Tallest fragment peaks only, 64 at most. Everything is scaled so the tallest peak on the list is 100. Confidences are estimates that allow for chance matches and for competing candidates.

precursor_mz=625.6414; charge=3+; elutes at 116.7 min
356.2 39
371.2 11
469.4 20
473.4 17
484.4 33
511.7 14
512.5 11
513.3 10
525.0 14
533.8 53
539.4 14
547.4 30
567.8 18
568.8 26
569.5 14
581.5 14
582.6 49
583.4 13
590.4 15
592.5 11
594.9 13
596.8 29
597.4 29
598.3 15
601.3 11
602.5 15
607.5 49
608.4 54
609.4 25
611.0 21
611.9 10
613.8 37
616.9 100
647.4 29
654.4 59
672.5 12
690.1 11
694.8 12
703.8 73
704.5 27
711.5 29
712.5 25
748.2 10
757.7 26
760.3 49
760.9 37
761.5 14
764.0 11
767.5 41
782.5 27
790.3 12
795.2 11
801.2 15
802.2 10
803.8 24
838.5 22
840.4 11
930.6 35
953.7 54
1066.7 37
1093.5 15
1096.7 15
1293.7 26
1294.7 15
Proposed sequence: TPTDSGLEEYAEILSNK[Label:13C(6)15N(2)]
Posterior probability: 0.99
Modifications: a heavy SILAC label on K17 | Bond coverage: 7 of 16 | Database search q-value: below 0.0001 | Source protein: Uncharacterized protein (NWMN_1324, A0A0H3KGE4) | Position in protein: 72-88 | Neutral mass: 1873.902 Da
Peak assignments:
- 356.2: y3
- 469.4: y4
- 473.4: y8^2
- 547.4: b10^2
- 582.6: y5 or b11^2
- 602.5: y10^2
- 647.4: b12^2
- 654.4: b7-H2O
- 672.5: b7
- 703.8: b13^2
- 711.5: y6
- 760.3: b14^2
- 782.5: y7
- 795.2: b15-H2O^2
- 1093.5: b10
- 1293.7: b12
- 1294.7: b12+i

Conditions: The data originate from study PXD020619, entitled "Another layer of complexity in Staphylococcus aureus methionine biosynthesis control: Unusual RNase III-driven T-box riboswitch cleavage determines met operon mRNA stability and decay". Species: Staphylococcus aureus subsp. aureus str. Newman. The protease used was trypsin. The method of fragmentation was CID. The fragment scans are low resolution (about ±0.5 m/z).